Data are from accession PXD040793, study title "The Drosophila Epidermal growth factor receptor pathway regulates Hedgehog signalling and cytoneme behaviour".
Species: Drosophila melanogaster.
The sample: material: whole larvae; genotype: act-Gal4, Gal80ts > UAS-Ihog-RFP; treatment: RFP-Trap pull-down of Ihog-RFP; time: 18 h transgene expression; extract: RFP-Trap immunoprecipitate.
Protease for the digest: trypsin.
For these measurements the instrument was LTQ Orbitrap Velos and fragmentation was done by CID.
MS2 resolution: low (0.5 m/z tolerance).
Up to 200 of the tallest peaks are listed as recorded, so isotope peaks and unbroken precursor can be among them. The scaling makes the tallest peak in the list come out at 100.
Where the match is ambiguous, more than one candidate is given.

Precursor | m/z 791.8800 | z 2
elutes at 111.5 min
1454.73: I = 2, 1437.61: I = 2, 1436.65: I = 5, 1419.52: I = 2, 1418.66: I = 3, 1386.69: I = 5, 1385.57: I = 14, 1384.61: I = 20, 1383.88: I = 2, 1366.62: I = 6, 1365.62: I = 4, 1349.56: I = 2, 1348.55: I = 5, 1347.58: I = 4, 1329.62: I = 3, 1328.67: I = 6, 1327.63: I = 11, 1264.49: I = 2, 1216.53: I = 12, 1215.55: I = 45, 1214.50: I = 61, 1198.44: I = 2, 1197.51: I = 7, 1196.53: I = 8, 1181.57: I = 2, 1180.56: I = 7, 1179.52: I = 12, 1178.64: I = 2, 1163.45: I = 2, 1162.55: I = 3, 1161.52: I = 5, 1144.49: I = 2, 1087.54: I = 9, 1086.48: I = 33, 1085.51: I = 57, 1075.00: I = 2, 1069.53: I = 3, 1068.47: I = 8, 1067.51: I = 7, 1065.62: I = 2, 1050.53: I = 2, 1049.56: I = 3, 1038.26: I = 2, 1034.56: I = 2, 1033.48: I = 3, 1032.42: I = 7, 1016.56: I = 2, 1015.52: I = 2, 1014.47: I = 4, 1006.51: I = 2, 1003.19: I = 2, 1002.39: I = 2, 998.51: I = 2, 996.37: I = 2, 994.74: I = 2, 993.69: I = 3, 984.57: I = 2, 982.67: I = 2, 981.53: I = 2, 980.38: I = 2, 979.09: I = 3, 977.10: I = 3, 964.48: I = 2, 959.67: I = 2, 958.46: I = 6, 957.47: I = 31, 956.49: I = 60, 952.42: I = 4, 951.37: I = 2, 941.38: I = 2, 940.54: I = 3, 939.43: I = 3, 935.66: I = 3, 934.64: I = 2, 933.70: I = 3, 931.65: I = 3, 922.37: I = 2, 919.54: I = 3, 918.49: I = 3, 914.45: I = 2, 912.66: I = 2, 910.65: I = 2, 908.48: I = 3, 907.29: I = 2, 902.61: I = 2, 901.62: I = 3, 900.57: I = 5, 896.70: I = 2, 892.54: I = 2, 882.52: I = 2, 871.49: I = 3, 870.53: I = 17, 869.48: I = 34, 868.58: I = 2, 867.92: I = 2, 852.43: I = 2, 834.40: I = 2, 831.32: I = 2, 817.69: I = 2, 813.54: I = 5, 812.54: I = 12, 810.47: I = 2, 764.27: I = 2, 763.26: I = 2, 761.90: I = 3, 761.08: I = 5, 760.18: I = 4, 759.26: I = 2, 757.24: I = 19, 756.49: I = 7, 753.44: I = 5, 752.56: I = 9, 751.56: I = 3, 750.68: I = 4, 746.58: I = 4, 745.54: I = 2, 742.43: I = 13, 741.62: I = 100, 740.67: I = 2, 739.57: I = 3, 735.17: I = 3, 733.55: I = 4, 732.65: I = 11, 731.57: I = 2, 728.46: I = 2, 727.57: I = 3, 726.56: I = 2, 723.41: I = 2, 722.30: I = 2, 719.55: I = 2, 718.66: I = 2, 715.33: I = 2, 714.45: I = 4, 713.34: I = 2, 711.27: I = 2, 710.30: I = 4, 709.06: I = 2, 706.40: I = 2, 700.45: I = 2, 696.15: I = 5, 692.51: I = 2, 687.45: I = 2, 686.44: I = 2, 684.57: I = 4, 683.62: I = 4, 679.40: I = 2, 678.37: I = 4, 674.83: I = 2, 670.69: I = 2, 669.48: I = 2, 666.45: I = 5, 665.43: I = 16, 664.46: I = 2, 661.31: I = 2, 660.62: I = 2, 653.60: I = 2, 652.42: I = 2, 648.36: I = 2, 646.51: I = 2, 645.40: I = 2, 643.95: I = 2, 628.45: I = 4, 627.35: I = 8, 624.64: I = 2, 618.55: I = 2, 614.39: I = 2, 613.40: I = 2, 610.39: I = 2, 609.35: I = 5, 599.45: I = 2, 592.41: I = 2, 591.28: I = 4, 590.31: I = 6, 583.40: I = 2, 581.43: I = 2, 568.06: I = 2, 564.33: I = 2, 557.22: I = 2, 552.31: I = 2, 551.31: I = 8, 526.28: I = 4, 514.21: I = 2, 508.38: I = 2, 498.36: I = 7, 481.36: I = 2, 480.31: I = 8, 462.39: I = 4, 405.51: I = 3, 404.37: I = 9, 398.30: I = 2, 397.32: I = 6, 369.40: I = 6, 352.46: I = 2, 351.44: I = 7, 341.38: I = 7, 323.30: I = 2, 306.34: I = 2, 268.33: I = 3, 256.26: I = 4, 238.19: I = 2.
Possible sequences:
#1 TPGLEESGFNFWAK (confidence 99%)
Mods: none
Molecular formula: C74H103N17O22
Precursor mass error: -0.6 ppm
Explained intensity: 61%
Backbone bonds with an ion: 13 of 13
From protein: Tryptophan 2,3-dioxygenase (v, P20351)
Protein positions: 196-209
Observed mass: 1581.745 Da
Stretches of unproven order: none
Identified fragments:
404.37 y3
551.31 y4
665.43 y5
812.54 y6
869.48 y7
956.49 y8
1085.51 y9
1214.50 y10
1327.63 y11
1384.61 y12
741.62 y13^2+
498.36 b5
627.35 b6
714.45 b7
918.49 b9
1032.42 b10
1179.52 b11
1365.62 b12
1436.65 b13
648.36 y5-NH3
939.43 y8-NH3
1067.51 y9-H2O
1068.47 y9-NH3
1196.53 y10-H2O
732.65 y13-H2O^2+
480.31 b5-H2O
609.35 b6-H2O
1014.47 b10-H2O
1161.52 b11-H2O
1347.58 b12-H2O
1418.66 b13-H2O
405.51 y3 M+1
481.36 b5-H2O M+1
552.31 y4 M+1
610.39 b6-H2O M+1
628.45 b6 M+1
666.45 y5 M+1
715.33 b7 M+1
813.54 y6 M+1
870.53 y7 M+1
957.47 y8 M+1
1033.48 b10 M+1
1069.53 y9-NH3 M+1
1086.48 y9 M+1
1180.56 b11 M+1
1215.55 y10 M+1
1328.67 y11 M+1
1385.57 y12 M+1
1419.52 b13-H2O M+1
1437.61 b13 M+1